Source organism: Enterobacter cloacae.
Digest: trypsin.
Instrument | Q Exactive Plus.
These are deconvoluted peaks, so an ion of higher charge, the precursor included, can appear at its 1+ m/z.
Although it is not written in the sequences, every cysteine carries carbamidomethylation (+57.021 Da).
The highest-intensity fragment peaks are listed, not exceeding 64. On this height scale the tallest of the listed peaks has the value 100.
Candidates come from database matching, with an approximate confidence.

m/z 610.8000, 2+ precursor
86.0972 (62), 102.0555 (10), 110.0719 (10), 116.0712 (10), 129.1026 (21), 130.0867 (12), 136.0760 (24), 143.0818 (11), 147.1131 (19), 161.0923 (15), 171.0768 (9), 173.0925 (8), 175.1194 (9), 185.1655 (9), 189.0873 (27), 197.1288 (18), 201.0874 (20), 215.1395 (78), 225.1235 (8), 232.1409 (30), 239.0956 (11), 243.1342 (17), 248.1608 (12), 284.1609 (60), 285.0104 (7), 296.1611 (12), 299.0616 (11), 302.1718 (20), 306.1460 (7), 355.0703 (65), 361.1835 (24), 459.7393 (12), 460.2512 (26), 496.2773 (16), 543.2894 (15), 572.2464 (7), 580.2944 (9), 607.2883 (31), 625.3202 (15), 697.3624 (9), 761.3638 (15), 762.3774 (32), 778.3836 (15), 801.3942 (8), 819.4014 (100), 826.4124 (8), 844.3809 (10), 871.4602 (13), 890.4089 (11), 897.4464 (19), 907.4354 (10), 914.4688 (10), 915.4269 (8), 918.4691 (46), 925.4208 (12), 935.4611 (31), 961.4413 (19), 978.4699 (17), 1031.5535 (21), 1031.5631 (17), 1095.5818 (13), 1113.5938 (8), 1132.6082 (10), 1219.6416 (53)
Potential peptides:
* EIAEK(+43.01)M(+15.99)VEGR	probable, 90%
Mods: carbamylation on K5 and oxidation on M6
Monoisotopic mass: 1219.5867 Da
Precursor error: -1.0 ppm
Bond coverage: 8 of 9
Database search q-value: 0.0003
From protein: Elongation factor Ts (tsf, A0ABD0BS32)
Position in protein: 210-219
Measured neutral mass: 1219.585 Da
Order taken from the database: E1-I2
Peak labels: 215.14 [a_2]; 86.10 [imm(L/I)]; 607.29 [y_5]; 232.14 [y_2]; 460.25 [y_4]; 361.18 [y_3]; 961.44 [y_8-NH3]; 978.47 [y_8]; 243.13 [b_2]; 543.29 [y_5-CH4SO]; 778.38 [y_6]; 296.16 [b_3-H2O]; 890.41 [y_7-NH3]; 102.06 [a_1]; 914.47 [y_8-CH4SO]; 907.44 [y_7]; 175.12 [y_1]; 225.12 [b_2-H2O]